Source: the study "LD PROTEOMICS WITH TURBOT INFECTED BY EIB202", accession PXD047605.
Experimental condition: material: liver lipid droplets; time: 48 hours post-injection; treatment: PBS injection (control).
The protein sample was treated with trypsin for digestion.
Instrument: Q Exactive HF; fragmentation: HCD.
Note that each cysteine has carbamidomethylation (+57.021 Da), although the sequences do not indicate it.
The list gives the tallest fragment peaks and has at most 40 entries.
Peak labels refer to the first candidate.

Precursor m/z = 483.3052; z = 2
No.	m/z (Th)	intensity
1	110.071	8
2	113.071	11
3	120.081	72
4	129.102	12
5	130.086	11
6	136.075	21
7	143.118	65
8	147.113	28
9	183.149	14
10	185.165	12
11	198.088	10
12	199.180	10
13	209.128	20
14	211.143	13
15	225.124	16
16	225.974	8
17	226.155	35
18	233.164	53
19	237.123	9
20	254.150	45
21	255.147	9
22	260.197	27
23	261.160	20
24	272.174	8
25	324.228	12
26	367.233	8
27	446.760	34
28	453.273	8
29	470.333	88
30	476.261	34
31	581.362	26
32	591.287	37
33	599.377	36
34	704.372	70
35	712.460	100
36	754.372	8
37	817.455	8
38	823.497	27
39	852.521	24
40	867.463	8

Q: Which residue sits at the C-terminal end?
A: K, that is, lysine.

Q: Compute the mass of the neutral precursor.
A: 964.596 Da. Working: subtract the proton mass 1.00728 from the m/z, then multiply by 2.

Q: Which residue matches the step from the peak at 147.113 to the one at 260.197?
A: gap=113.084; residue=leucine or isoleucine (L/I); residue mass=113.084

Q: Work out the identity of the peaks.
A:
ion	m/z
y1 +K	147.113
y2 +L	260.197
y4 +PL	470.333
y5 +E	599.377
y6 +L	712.460
b3 +VPG	254.150
b4 +L	367.233
y1-H2O	129.102
y1-NH3	130.086
y5-H2O	581.362
a3	226.155
PLL internal	324.228
LEPL internal	453.273

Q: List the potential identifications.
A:
* VPGLEPLLK | confident

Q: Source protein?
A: Solute carrier family 38 member 10 (SLC38A10, A0A8D3AFK8), residues 1069 to 1077 (not unique: other genes encoding it, 2).

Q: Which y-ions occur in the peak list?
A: y1, y2, y4, y5 and y6.

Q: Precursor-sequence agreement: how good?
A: With a calculated m/z of 483.3051, the error comes to +0.1 ppm.

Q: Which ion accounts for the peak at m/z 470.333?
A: At m/z 470.333 the ion is y4, which denotes the last 4 residues (PLLK), charge 1+.